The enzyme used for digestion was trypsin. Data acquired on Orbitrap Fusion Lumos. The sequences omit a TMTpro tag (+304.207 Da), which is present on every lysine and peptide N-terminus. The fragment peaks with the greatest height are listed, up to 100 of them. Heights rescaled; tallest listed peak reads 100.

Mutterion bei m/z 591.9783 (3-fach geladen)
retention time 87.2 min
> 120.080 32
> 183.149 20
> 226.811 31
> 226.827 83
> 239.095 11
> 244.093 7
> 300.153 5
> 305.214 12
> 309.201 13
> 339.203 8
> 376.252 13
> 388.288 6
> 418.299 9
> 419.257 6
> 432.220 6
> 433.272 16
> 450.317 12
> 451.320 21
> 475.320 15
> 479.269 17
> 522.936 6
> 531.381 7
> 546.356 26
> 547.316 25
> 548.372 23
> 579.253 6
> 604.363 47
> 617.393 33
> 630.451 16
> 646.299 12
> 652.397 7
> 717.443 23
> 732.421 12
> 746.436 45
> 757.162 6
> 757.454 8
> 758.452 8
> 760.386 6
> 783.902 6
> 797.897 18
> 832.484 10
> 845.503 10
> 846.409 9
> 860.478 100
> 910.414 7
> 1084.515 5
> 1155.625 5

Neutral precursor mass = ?
Evaluating 3 × (m/z − 1.00728) gives 1772.913 Da.

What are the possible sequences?
AVELFSLMM[Oxidation]QER
Confidence: probable, 90%
Close rivals: AVELFSLM[Oxidation]MQER (outside chance, 5%)
The peaks do not settle the modification site.

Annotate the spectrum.
b3 = 604.36, imm(F) = 120.08, b4 = 717.44, b2 = 475.32, b1 = 376.25, y5-CH4SO = 646.30, intact tag = 305.21, y7-CH4SO = 846.41, y7 = 910.41, y4 = 579.25, y3 = 432.22

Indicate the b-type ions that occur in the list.
b1, b2, b3 and b4.

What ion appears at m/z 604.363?
For m/z 604.363, the assignment is b3: the first 3 residues (AVE), charge 1+.